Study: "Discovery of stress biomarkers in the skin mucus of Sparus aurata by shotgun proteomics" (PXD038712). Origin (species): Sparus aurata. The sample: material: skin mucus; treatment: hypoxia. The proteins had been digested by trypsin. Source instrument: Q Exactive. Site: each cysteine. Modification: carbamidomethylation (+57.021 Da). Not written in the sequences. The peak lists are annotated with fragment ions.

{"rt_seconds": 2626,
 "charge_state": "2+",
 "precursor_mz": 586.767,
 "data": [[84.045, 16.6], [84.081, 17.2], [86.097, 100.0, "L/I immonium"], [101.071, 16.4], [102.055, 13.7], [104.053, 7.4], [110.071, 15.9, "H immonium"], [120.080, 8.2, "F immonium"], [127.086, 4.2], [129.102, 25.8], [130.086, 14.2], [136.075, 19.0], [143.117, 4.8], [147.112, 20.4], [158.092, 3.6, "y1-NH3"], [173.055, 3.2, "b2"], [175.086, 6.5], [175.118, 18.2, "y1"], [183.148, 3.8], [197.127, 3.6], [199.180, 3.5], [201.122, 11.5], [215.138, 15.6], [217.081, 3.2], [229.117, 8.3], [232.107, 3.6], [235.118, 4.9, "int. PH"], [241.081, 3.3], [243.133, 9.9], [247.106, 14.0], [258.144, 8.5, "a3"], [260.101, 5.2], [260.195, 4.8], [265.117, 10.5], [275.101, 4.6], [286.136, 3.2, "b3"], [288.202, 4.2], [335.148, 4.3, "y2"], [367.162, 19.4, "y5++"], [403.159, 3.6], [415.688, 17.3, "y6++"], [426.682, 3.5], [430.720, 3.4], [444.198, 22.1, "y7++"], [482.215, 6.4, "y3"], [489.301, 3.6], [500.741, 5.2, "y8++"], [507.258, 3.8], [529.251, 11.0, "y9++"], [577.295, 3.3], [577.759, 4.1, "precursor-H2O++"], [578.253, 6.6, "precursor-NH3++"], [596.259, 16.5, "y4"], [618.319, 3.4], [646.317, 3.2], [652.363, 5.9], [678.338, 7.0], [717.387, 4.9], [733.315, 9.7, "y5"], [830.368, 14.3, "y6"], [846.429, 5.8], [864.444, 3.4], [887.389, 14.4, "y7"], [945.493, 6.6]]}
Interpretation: DGLGPHNFCR
ID confidence: 0.99
Molecular formula: C49H73N17O15S
Calculated mass: 1171.5193 Da
Matched intensity: 48%
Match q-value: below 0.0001